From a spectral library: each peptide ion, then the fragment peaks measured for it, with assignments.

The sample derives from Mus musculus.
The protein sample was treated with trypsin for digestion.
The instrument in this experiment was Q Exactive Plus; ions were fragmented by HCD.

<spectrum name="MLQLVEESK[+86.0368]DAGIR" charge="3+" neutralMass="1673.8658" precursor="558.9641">
<m_z>152.1073 158.0927 170.1180 172.1158 175.1194 185.1655 187.1447 197.1289 201.1241 213.1602 214.1554 217.1373 229.1180 241.0820 242.1505 244.0927 245.1323 259.0925 288.2029 324.1909 328.1996 341.2198 345.2259 355.2349 373.1899 416.2627 472.2606 486.2750 514.2635 531.2897 585.3459 745.4243 814.4479 832.4543 943.4897 961.4973 1054.5177 1072.5333 1090.5389 1189.6052</m_z>
<rel_int>221 51 395 135 257 71 67 49 39 54 88 407 57 57 222 48 149 66 52 51 52 64 269 63 421 725 41 182 51 999 71 244 55 295 91 143 48 73 124 68</rel_int>
<ann>"" "y1-NH3" "" "" "y1" "int LV-CO" "" "" "int VE-CO" "int LV" "int LQ-CO" "a2" "int VE" "int EE-H2O" "int LQ" "int DAG" "b2" "int EE" "y2" "" "y3-NH3" "int QLV" "y3" "int LQL" "b3" "y4" "" "b4" "y5-NH3" "y5" "b5" "y6" "y7-H2O" "y7" "y8-H2O" "y8" "" "y9-H2O" "y9" "y10"</ann>
</spectrum>
Confidence: probable, 90%

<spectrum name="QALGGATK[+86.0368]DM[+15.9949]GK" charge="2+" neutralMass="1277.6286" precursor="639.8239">
<m_z>101.0712 129.1026 147.1132 154.0980 155.0821 170.1179 172.1087 182.0930 183.0770 187.1453 200.1036 204.1346 287.1723 295.1770 296.1606 313.1877 351.1710 353.1825 382.2131 402.1992 410.2047 466.1972 598.8187 616.3322 630.8170 680.3309 717.3814 781.3784 788.4185 845.4369 852.4163 884.4508 902.4622 909.4367 910.4653 948.4443 966.4592 1015.5471 1079.5454 1086.5895</m_z>
<rel_int>140 239 121 401 660 261 839 765 187 132 785 270 277 176 555 378 449 238 148 319 306 481 420 308 245 325 383 475 212 313 214 181 999 293 272 108 941 567 368 116</rel_int>
<ann>"a1" "y1-H2O" "y1" "" "" "" "a2" "b2-H2O" "b2-NH3" "" "b2" "y2" "y3-CH4SO" "b3-H2O" "b3-NH3" "b3" "y3" "b4-NH3" "" "y4-CH4SO" "b5-NH3" "y4" "" "y5-CH4SO" "prec-H2O 2+" "y5" "y6-CH4SO" "y6" "y7-CH4SO" "y8-CH4SO" "y7" "" "y9-CH4SO" "y8" "b9-H2O" "y9-H2O" "y9" "y10-CH4SO" "y10" "y11-CH4SO"</ann>
</spectrum>
Confidence: probable, 90%

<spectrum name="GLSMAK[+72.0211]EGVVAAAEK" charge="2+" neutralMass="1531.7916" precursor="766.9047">
<m_z>104.0527 129.1021 130.0862 143.0819 143.1185 147.1133 152.1070 156.1023 170.1180 171.1125 173.4818 187.1444 191.0849 204.1344 219.0804 240.1347 258.1452 272.1617 312.1556 329.1812 330.1648 332.1942 347.1917 403.2040 418.2309 443.2503 445.1964 463.2347 489.2668 558.2856 588.3381 648.3187 744.4312 761.3958 862.4487 873.4702 973.4852 975.5316 1073.5929 1144.6218</m_z>
<rel_int>282 357 171 169 513 404 189 999 858 445 349 260 199 162 280 438 922 263 198 204 482 211 349 205 420 189 233 176 711 185 387 424 676 227 239 905 233 208 498 414</rel_int>
<ann>"immonium M" "y1-H2O" "y1-NH3" "int AA" "a2" "y1" "" "" "" "b2" "" "" "int SM-CO" "" "int SM" "b3-H2O" "b3" "int AK[+72.0211]" "" "y3-H2O" "y3-NH3" "" "y3" "int MAK[+72.0211]" "y4" "" "" "" "y5" "b11 2+" "y6" "" "y8" "" "" "y9" "" "" "y10" "y11"</ann>
</spectrum>
Confidence: probable, 90%